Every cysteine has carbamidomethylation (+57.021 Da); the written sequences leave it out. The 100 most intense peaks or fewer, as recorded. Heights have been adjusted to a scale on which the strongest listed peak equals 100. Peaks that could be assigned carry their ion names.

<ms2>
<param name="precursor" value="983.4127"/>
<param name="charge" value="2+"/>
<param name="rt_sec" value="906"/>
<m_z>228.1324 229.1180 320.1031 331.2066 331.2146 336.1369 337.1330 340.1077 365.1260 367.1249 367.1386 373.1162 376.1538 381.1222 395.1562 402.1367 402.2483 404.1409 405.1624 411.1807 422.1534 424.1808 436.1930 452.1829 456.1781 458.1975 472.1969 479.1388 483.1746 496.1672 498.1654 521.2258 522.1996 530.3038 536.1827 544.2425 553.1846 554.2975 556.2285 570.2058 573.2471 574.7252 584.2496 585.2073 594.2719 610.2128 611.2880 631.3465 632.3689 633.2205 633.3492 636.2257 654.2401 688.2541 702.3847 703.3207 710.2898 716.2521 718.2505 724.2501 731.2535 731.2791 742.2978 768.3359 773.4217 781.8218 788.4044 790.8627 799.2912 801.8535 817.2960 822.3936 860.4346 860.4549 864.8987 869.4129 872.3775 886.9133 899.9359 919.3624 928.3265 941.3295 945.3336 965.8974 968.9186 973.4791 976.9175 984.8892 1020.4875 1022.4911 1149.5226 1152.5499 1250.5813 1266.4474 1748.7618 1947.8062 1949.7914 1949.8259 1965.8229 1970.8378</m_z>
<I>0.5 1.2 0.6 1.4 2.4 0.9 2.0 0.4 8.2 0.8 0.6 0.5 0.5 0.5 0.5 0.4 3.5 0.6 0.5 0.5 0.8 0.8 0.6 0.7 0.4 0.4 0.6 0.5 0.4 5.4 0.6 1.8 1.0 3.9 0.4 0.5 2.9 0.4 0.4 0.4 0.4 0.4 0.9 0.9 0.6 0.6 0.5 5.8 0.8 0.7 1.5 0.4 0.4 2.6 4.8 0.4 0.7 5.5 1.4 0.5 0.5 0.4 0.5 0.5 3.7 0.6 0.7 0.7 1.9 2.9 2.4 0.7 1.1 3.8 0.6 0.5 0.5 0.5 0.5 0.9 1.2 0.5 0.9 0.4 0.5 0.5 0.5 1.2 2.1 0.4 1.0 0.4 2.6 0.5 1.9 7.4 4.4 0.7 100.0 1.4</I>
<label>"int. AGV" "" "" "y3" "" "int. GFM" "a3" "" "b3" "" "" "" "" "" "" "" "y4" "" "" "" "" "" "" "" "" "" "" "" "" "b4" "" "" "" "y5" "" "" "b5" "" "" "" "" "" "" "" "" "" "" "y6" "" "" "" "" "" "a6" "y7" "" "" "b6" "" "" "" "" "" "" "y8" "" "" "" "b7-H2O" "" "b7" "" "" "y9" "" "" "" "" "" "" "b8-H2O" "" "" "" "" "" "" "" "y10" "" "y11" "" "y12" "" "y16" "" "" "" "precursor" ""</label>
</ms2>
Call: CGFMGYTECSAATQAGVR
Match probability: 99%
Modified residues: only the fixed ones
Chemical formula: C80H124N24O28S3
Theoretical neutral mass: 1964.8179 Da
Intensity explained: 73%
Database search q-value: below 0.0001
Protein's organism: Saccharomyces cerevisiae
Precursor neutral mass: 1964.811 Da
Residues whose order the peaks leave open: C1-G2, G16-R18

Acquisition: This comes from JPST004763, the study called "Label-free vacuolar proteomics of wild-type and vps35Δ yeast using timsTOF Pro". The sample was prepared from Saccharomyces cerevisiae. Vacuoles were isolated from wild-type and vps35 deletion Saccharomyces cerevisiae grown to stationary phase and analysed by label-free proteomics. The aim was to identify retromer cargoes that accumulate in vacuoles when the retromer subunit Vps35 is missing. Experimental condition: strain: BY4741; material: isolated vacuoles; genotype: vps35 deletion; time: stationary phase. Proteolysis was carried out with trypsin. The instrument used was timsTOF Pro.